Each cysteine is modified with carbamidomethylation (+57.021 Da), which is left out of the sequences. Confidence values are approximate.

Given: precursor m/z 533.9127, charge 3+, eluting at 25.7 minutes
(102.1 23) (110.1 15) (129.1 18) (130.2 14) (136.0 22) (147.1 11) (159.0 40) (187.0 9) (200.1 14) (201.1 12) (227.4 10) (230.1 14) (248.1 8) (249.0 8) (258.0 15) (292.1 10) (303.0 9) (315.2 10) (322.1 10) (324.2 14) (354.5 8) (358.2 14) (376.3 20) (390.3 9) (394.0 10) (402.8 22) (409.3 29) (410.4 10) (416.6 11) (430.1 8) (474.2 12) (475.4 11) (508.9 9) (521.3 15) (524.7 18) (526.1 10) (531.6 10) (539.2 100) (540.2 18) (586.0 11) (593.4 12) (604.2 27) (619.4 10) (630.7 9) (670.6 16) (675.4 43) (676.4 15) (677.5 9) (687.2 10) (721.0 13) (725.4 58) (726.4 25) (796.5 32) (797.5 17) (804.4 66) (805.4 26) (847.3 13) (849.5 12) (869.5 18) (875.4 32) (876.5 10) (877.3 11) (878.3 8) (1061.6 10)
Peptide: CSRAEAEAWYQTK
Assignment confidence: high
Monoisotopic mass: 1598.7147 Da; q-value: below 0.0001
Peak annotations: 129.1 [y1-18], 136.0 [imm Y], 147.1 [y1], 159.0 [imm W], 230.1 [b2-18], 248.1 [b2], 376.3 [y3], 402.8 [b7^2+], 521.3 [y4-18], 531.6 [b9^2+], 539.2 [y4], 540.2 [y4 isotope], 675.4 [b6], 676.4 [b6 isotope], 725.4 [y5], 726.4 [y5 isotope], 796.5 [y6], 797.5 [y6 isotope], 804.4 [b7], 805.4 [b7 isotope], 875.4 [b8], 876.5 [b8 isotope], 1061.6 [b9]

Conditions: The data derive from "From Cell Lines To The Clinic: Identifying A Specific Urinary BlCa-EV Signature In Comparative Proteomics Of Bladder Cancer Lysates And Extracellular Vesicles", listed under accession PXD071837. The analysed material came from Homo sapiens. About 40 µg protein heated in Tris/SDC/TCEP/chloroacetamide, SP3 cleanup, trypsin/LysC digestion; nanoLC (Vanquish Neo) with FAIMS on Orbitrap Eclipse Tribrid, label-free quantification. The peptides result from digestion with trypsin. The mass spectrometer used was Orbitrap Eclipse, with HCD as the fragmentation method. Fragment tolerance: 0.5 m/z.